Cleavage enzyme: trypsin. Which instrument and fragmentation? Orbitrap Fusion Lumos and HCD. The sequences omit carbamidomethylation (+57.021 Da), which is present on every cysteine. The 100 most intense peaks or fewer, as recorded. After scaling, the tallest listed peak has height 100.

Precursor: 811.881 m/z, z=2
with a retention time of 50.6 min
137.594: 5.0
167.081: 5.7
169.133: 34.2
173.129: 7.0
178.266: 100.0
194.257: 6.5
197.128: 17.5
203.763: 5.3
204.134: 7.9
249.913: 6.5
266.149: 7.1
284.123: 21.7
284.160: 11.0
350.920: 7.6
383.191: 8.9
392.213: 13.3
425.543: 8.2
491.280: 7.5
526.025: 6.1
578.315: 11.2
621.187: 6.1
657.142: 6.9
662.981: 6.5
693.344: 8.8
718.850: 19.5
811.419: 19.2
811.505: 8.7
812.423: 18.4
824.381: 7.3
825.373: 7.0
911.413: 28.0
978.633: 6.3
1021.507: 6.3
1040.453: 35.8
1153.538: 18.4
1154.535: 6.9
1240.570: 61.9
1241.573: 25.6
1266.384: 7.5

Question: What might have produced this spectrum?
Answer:
- ADPVSLESMDSVSTGK, almost certain, 99%

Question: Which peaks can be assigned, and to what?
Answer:
- 204.134: y2
- 392.213: y4
- 491.280: y5
- 578.315: y6
- 693.344: y7
- 824.381: y8
- 911.413: y9
- 1040.453: y10
- 1153.538: y11
- 1240.570: y12
- 718.850: y14++
- 284.123: b3
- 383.191: b4
- 169.133: int. PV-CO
- 197.128: int. PV
- 266.149: int. PVS-H2O
- 284.160: int. PVS
- 1154.535: y11 iso1
- 1241.573: y12 iso1